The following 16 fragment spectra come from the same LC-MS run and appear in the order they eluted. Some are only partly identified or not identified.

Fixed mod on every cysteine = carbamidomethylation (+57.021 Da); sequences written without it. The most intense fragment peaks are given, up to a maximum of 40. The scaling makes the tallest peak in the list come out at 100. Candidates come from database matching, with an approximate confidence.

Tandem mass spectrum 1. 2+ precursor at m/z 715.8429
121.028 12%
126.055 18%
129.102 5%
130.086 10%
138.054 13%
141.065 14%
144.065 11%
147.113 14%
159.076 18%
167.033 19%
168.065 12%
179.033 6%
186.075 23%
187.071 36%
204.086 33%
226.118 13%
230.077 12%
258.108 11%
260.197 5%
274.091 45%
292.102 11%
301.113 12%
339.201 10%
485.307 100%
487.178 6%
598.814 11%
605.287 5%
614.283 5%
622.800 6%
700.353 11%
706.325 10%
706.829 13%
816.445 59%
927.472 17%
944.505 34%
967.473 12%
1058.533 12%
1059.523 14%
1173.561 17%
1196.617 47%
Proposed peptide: ADANN[+0.9840]QTTEPQLK, medium or ADAN[+0.9840]NQTTEPQLK, very low
The fragments leave the site open.
Protein's organism: Homo sapiens
Assignments (best match): y1-H2O = 129.102, y1-NH3 = 130.086, y1 = 147.113, a2 = 159.076, b2 = 187.071, internal PQ = 226.118, internal NN[+0.9840] = 230.077, b3 = 258.108, y2 = 260.197, internal DAN = 301.113, internal PQL = 339.201, y4 = 485.307, b5 = 487.178, precursor-H2O^2+ = 706.829, y7 = 816.445, y8-NH3 = 927.472, y8 = 944.505, y9 = 1059.523, y10 = 1173.561

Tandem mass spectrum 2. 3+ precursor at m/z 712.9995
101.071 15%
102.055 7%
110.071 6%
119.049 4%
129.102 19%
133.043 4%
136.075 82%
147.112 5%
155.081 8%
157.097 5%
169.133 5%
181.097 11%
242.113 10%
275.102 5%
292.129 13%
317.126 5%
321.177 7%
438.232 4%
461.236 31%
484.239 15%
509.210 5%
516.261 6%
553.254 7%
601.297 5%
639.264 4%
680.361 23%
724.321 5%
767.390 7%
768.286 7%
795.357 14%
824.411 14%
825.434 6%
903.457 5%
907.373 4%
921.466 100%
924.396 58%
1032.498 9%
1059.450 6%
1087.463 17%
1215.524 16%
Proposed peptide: GVCVHGNAEYQPGSPVYSSK isolated at M+1, fairly high
Mods: only the fixed ones
Share of listed intensity explained: 91%
Protein's organism: Homo sapiens
Assignments: immonium Q = 101.071, immonium E = 102.055, immonium H = 110.071, a2 = 129.102, immonium C(cam) = 133.043, immonium Y = 136.075, y1 = 147.112, internal PG = 155.081, b2 = 157.097, internal PGS = 242.113, internal YQ = 292.129, b3 = 317.126, y3 = 321.177, internal PGSPV = 438.232, y9^2+ = 461.236, y4 = 484.239, y10-H2O^2+ = 516.261, b5 = 553.254, internal PGSPVY = 601.297, y6 = 680.361, b7 = 724.321, y7 = 767.390, b8 = 795.357, y8 = 824.411, y9-H2O = 903.457, b9-NH3 = 907.373, y9 = 921.466, b9 = 924.396, y10-NH3 = 1032.498, b10 = 1087.463, b11 = 1215.524

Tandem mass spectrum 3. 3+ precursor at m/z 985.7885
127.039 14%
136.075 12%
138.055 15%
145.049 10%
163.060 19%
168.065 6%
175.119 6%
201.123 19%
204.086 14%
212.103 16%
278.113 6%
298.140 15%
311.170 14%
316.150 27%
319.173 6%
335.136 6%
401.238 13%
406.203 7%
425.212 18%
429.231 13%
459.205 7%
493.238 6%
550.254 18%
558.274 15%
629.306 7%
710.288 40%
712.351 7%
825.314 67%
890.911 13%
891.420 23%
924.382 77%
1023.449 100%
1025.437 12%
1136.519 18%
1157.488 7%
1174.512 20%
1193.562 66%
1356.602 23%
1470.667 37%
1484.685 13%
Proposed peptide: VTDIEATDTNNPNVNYGIVVDCGSSGSR isolated at M+1, fairly high
Mods: only the fixed ones
Share of listed intensity explained: 89%
Protein's organism: Homo sapiens
Assignments: immonium Y = 136.075, y1 = 175.119, b2 = 201.123, internal NP = 212.103, internal NY = 278.113, b3-H2O = 298.140, internal PNV = 311.170, b3 = 316.150, y3 = 319.173, internal NYG = 335.136, a4 = 401.238, y4 = 406.203, internal NPNV = 425.212, b4 = 429.231, internal TDIE = 459.205, y5 = 493.238, y6 = 550.254, b5 = 558.274, b6 = 629.306, y7 = 710.288, b7-H2O = 712.351, y8 = 825.314, y17^2+ = 890.911, y17^2+ 13C = 891.420, y9 = 924.382, y10 = 1023.449, y11 = 1136.519, b11-NH3 = 1157.488, b11 = 1174.512, y12 = 1193.562, y13 = 1356.602, y14 = 1470.667, b14 = 1484.685

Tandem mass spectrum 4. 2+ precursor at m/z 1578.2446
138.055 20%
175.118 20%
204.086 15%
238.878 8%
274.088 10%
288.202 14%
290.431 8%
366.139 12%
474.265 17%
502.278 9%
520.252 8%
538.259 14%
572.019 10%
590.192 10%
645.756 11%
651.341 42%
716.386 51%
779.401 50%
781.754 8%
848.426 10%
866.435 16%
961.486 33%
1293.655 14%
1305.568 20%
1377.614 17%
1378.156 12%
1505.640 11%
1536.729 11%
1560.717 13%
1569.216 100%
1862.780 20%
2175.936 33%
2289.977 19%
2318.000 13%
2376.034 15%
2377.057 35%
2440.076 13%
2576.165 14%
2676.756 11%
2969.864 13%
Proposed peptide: IAESHLQSISNLNENQASEEEDELGELR isolated at M+1, medium or IAESHLQSISNLNENQ[+0.9840]ASEEEDELGELR, very low
Deamidation and a 13C precursor both add about 1 Da.
Protein's organism: Homo sapiens
Assignments (best match): y1 = 175.118, y2 = 288.202, y4 = 474.265, b5-H2O = 520.252, b5 = 538.259, b6 = 651.341, y6 = 716.386, b7 = 779.401, b8-H2O = 848.426, b8 = 866.435, b9-H2O = 961.486, b12 = 1293.655, y11 = 1305.568, y24^2+ = 1377.614, b14 = 1536.729, precursor-NH3^2+ = 1569.216, y19 = 2175.936, y21 = 2376.034, y21 13C = 2377.057

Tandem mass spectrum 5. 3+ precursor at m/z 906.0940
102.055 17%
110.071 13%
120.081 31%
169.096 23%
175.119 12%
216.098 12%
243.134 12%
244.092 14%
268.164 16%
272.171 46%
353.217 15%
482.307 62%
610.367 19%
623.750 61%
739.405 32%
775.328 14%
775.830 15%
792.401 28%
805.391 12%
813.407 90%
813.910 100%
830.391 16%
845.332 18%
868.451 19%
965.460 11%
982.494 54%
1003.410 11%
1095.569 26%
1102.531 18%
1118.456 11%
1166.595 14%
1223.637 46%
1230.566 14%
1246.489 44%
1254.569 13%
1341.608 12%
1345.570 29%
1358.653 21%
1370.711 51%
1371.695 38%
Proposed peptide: HFSQSEETGNEVFGALNEEQPLPR isolated at M+1, fairly high
Mods: none
Share of listed intensity explained: 61%
Protein's organism: Homo sapiens
Assignments: immonium E = 102.055, immonium H = 110.071, immonium F = 120.081, y1 = 175.119, internal SQ = 216.098, internal NE = 244.092, y2 = 272.171, y4 = 482.307, y5 = 610.367, b11^2+ = 623.750, y6 = 739.405, b14^2+ = 775.328, b14^2+ 13C = 775.830, b7 = 845.332, y7 = 868.451, y8-NH3 = 965.460, y8 = 982.494, b9 = 1003.410, y9 = 1095.569, y10 = 1166.595, y11 = 1223.637, b11 = 1246.489, b12 = 1345.570, y12 = 1370.711

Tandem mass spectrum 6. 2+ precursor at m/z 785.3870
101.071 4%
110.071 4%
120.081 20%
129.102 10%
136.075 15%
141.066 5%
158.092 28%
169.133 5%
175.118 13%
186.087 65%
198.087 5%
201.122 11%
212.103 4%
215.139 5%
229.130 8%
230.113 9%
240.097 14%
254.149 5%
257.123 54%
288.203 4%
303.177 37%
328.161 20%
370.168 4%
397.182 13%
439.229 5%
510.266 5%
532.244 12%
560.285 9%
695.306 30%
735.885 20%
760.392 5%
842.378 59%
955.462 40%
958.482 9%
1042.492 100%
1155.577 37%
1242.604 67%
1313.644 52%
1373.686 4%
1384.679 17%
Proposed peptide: NAAASLSLFYNN[+0.9840]GAR, high
Mods: deamidation on N12
Error: +0.7 ppm
Share of listed intensity explained: 87%
Protein's organism: Homo sapiens
Assignments: immonium F = 120.081, immonium Y = 136.075, a2 = 158.092, y1 = 175.118, b2 = 186.087, internal SL = 201.122, internal AAS-H2O = 212.103, a3 = 229.130, internal AAS = 230.113, b3-NH3 = 240.097, b3 = 257.123, y3 = 303.177, b4 = 328.161, b5-H2O = 397.182, b6-H2O = 510.266, y5 = 532.244, y6 = 695.306, y7 = 842.378, y8 = 955.462, y9 = 1042.492, y10 = 1155.577, y11 = 1242.604, y12 = 1313.644, y13 = 1384.679

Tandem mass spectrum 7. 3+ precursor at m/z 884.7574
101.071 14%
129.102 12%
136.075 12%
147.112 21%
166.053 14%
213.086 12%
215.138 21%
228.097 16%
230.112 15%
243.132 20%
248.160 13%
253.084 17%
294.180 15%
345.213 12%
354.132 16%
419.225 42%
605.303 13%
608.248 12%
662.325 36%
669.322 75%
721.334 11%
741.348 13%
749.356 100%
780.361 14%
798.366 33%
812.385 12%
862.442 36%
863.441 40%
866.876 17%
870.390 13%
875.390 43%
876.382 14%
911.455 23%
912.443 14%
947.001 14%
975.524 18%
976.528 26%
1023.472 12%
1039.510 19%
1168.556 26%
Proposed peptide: IEGGNGNVATQQNSLEQLEPDYFK isolated at M+1, medium
Assignments: immonium Q = 101.071, y1-H2O = 129.102, immonium Y = 136.075, y1 = 147.112, a2 = 215.138, b2 = 243.132, y2 = 294.180, y5 = 669.322, b8 = 741.348, y6-H2O = 780.361, y6 = 798.366, b9 = 812.385, y7 = 911.455, b11-H2O = 1023.472, y8 = 1039.510, y9 = 1168.556

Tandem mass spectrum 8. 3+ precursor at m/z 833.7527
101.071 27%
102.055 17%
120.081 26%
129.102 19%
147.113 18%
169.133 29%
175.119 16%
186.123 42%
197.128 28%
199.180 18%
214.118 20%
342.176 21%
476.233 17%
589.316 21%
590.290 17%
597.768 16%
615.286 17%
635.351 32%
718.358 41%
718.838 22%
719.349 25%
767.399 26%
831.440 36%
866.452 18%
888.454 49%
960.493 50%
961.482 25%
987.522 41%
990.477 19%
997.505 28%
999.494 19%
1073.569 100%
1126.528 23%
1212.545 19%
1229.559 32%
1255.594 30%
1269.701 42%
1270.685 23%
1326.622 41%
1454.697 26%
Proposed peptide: EEDQKPLTSSNPVLELELAEEK isolated at M+1, medium or EEDQKPLTSSN[+0.9840]PVLELELAEEK, very low
Deamidation and a 13C precursor both add about 1 Da.
Protein's organism: Homo sapiens
Assignments (best match): immonium Q = 101.071, a1 = 102.055, y1-H2O = 129.102, y1 = 147.113, internal PV-CO = 169.133, internal PV = 197.128, y4 = 476.233, y5 = 589.316, b11^2+ = 615.286, y11^2+ = 635.351, y6 = 718.358, y7 = 831.440, y8 = 960.493, y9 = 1073.569, b11-NH3 = 1212.545, b11 = 1229.559, y11 = 1269.701, b12 = 1326.622

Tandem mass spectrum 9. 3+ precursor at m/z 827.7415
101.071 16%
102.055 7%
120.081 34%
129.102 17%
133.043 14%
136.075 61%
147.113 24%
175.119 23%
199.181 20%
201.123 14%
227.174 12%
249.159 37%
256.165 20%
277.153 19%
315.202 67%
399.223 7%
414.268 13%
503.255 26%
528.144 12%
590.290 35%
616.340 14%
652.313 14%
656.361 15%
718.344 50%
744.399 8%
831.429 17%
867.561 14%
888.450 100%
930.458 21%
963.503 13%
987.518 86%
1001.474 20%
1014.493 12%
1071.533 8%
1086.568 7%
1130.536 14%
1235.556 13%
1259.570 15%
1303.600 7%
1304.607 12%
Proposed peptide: LLGDASVSFTENCVVGIQANTER isolated at M+1, fairly high
Mods: only the fixed ones
Share of listed intensity explained: 49%
Protein's organism: Homo sapiens
Assignments: immonium Q = 101.071, immonium E = 102.055, immonium F = 120.081, immonium C(cam) = 133.043, y1 = 175.119, a2 = 199.181, b2 = 227.174, internal VVG = 256.165, b4 = 399.223, y5 = 590.290, b7 = 656.361, y6 = 718.344, y7 = 831.429, y8 = 888.450, y9 = 987.518

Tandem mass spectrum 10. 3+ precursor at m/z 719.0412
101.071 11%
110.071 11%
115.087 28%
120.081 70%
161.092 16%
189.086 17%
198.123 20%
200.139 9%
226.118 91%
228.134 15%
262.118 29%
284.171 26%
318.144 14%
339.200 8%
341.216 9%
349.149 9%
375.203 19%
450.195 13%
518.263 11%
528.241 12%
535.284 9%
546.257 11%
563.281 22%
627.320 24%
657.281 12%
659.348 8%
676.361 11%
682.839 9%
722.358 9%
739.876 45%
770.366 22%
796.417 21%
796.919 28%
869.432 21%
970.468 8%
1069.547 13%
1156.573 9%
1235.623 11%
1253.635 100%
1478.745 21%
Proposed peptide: TSFNLLPQPSSIVLEEDHK isolated at M+1, fairly high
Mods: none
Share of listed intensity explained: 92%
Protein's organism: Homo sapiens
Assignments: immonium Q = 101.071, immonium H = 110.071, immonium F = 120.081, a2 = 161.092, b2 = 189.086, internal PQ-CO = 198.123, internal NL-CO = 200.139, internal PQ = 226.118, internal NL = 228.134, internal FN = 262.118, y2 = 284.171, b3-H2O = 318.144, internal LPQ = 339.200, internal NLL = 341.216, internal SFN = 349.149, internal FNL = 375.203, b4 = 450.195, y4 = 528.241, y9^2+ = 535.284, b5-NH3 = 546.257, b5 = 563.281, y11^2+ = 627.320, y5 = 657.281, b6 = 676.361, y12-NH3^2+ = 682.839, y13^2+ = 739.876, y6 = 770.366, y14^2+ = 796.417, y14^2+ 13C = 796.919, y7 = 869.432, y9 = 1069.547, y10 = 1156.573, y11-H2O = 1235.623, y11 = 1253.635, y13 = 1478.745

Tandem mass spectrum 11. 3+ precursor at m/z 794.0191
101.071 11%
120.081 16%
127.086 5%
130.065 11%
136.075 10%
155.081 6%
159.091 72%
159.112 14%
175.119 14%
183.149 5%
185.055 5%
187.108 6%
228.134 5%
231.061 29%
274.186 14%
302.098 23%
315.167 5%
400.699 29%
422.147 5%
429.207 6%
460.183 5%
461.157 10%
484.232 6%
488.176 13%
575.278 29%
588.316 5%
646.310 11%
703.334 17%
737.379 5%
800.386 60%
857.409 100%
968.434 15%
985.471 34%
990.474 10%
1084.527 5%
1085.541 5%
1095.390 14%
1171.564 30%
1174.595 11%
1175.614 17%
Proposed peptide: DDAWFCNWISVQGPGAGDEVR isolated at M+1, fairly high
Mods: only the fixed ones
Share of listed intensity explained: 88%
Protein's organism: Homo sapiens
Assignments: immonium Q = 101.071, immonium F = 120.081, internal GP-CO = 127.086, internal GP = 155.081, immonium W = 159.091, internal SV-CO = 159.112, y1 = 175.119, internal SV = 187.108, internal VQ = 228.134, b2 = 231.061, y2 = 274.186, b3 = 302.098, internal SVQ = 315.167, y8^2+ = 400.699, internal FCN = 422.147, y9^2+ = 429.207, a4 = 460.183, internal CNW = 461.157, y10-H2O^2+ = 484.232, b4 = 488.176, y5 = 575.278, y6 = 646.310, y7 = 703.334, y8 = 800.386, y9 = 857.409, y10-NH3 = 968.434, y10 = 985.471, y11 = 1084.527, b8 = 1095.390, y12 = 1171.564

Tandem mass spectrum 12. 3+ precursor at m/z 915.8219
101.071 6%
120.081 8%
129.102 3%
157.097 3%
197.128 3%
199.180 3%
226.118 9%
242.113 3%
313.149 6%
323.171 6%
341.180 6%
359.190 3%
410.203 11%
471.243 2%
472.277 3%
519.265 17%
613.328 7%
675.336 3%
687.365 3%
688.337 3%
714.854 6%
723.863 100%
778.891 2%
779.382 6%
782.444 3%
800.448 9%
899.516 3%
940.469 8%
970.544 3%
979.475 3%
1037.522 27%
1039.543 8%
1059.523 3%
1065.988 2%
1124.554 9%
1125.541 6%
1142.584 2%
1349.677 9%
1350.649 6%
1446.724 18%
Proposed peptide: ASTVLSQIVASIQPPQSPPETPQSGPK isolated at M+1, fairly high
Mods: none
Share of listed intensity explained: 84%
Protein's organism: Homo sapiens
Assignments: immonium Q = 101.071, y1-H2O = 129.102, internal QP = 226.118, b3-H2O = 242.113, internal PQS = 313.149, internal QPP = 323.171, b4-H2O = 341.180, b4 = 359.190, internal PPQS = 410.203, b5 = 472.277, y10^2+ = 519.265, y6 = 613.328, y13^2+ = 675.336, b7 = 687.365, y14-H2O^2+ = 714.854, y14^2+ = 723.863, y15-H2O^2+ = 778.891, y15-NH3^2+ = 779.382, b8-H2O = 782.444, b8 = 800.448, b9 = 899.516, y9 = 940.469, b10 = 970.544, y10 = 1037.522, y11 = 1124.554, y13 = 1349.677, y14 = 1446.724

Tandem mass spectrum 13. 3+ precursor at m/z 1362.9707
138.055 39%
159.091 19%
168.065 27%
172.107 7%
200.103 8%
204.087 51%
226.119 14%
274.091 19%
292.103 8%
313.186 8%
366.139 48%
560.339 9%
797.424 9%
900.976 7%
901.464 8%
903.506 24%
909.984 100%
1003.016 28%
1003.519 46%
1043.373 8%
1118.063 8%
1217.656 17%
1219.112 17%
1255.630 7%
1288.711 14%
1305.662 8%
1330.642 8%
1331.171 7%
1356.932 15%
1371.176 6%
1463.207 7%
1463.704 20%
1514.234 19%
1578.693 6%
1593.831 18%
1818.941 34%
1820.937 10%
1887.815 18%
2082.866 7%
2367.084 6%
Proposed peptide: QAIDDDCNQTGQMTAGFLDWPQGTFASQVTLEGDKLK isolated at M+1, medium or QAIDDDCNQTGQ[+0.9840]MTAGFLDWPQGTFASQVTLEGDKLK, very low
Protein's organism: Homo sapiens
Assignments (best match): immonium W = 159.091, a2 = 172.107, b2 = 200.103, internal PQ = 226.119, b3 = 313.186, y5 = 560.339, y15^2+ = 797.424, y17-H2O^2+ = 900.976, y17-NH3^2+ = 901.464, y8 = 903.506, y17^2+ = 909.984, y18^2+ = 1003.016, y18^2+ 13C = 1003.519, b9-NH3 = 1043.373, y11 = 1217.656, y22^2+ = 1219.112, y12 = 1288.711, precursor-NH3^3+ = 1356.932, y27^2+ = 1463.207, y27^2+ 13C = 1463.704, y15 = 1593.831, y17 = 1818.941

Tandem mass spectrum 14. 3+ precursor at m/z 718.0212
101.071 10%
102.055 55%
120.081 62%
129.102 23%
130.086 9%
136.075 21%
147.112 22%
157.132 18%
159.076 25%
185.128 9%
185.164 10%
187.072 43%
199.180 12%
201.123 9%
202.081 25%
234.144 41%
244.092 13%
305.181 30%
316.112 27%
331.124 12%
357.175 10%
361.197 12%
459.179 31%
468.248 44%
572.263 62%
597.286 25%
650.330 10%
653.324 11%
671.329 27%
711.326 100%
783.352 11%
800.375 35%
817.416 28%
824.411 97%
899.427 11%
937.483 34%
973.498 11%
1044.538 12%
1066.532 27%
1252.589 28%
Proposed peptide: NSEQIVEVGEELINEYASK isolated at M+1, fairly high
Mods: none
Share of listed intensity explained: 82%
Protein's organism: Homo sapiens
Assignments: immonium Q = 101.071, immonium E = 102.055, y1-H2O = 129.102, y1-NH3 = 130.086, immonium Y = 136.075, y1 = 147.112, internal AS = 159.076, internal GE = 187.072, b2 = 202.081, y2 = 234.144, internal NE = 244.092, y3 = 305.181, internal GEE = 316.112, b3 = 331.124, internal INE = 357.175, b4 = 459.179, y4 = 468.248, b5 = 572.263, y5 = 597.286, b6-H2O = 653.324, b6 = 671.329, y6 = 711.326, b7-NH3 = 783.352, b7 = 800.375, y7 = 824.411, y8 = 937.483, y9 = 1066.532, y11 = 1252.589

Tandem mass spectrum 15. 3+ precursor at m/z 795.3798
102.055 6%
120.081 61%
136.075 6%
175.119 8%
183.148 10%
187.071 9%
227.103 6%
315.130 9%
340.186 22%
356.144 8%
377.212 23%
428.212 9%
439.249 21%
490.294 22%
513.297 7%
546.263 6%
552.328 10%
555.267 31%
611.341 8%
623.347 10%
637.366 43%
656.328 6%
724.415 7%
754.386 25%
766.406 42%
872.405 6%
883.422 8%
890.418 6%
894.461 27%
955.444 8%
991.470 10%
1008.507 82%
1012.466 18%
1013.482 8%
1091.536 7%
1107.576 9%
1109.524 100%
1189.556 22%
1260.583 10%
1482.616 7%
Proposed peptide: ATPIEVLCEN[+0.9840]FPEEMATYLR, low or ATPIEVLCENFPEEMATYLR isolated at M+1, very low
Deamidation and a 13C precursor both add about 1 Da.
Protein's organism: Homo sapiens
Assignments (best match): immonium E = 102.055, immonium F = 120.081, immonium Y = 136.075, y1 = 175.119, internal PE = 227.103, internal PIE = 340.186, internal PEE = 356.144, internal PIEV = 439.249, y9-H2O^2+ = 546.263, y9^2+ = 555.267, b6 = 611.341, y5 = 623.347, b7 = 724.415, y6 = 754.386, y7 = 883.422, y8 = 1012.466, b9 = 1013.482, y9-H2O = 1091.536, y9 = 1109.524, y12-H2O = 1482.616

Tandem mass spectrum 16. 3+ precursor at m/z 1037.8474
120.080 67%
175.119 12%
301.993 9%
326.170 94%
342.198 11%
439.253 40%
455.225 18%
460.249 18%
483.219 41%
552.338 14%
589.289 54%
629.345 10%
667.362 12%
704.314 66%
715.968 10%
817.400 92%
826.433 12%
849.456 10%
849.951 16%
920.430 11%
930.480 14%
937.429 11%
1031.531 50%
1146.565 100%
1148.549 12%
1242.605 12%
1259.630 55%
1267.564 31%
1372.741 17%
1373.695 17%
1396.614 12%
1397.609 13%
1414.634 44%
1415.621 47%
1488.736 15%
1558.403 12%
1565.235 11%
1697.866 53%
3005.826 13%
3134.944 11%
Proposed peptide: DGGPGVGPNSVVCAFPIDLLDTLIDEGVER, fairly high
Mods: only the fixed ones
Error: -0.9 ppm
Share of listed intensity explained: 84%
Protein's organism: Homo sapiens
Assignments: immonium F = 120.080, y1 = 175.119, internal PID = 326.170, internal IDL = 342.198, internal PIDL = 439.253, a6 = 455.225, y4 = 460.249, b6 = 483.219, internal PIDLL = 552.338, y5 = 589.289, internal PIDLLD = 667.362, y6 = 704.314, y7 = 817.400, y15^2+ = 849.456, y15^2+ 13C = 849.951, y8 = 930.480, b11 = 937.429, y9 = 1031.531, y10 = 1146.565, y11-NH3 = 1242.605, y11 = 1259.630, b14 = 1267.564, y12 = 1372.741, b15-H2O = 1396.614, b15-NH3 = 1397.609, b15 = 1414.634, y15 = 1697.866

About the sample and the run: Species: Homo sapiens. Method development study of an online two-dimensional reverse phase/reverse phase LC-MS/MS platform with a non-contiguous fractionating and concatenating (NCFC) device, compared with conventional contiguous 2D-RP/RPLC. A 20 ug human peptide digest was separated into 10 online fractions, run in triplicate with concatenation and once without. Proteolytic enzyme: trypsin. Ion dissociation was performed by HCD.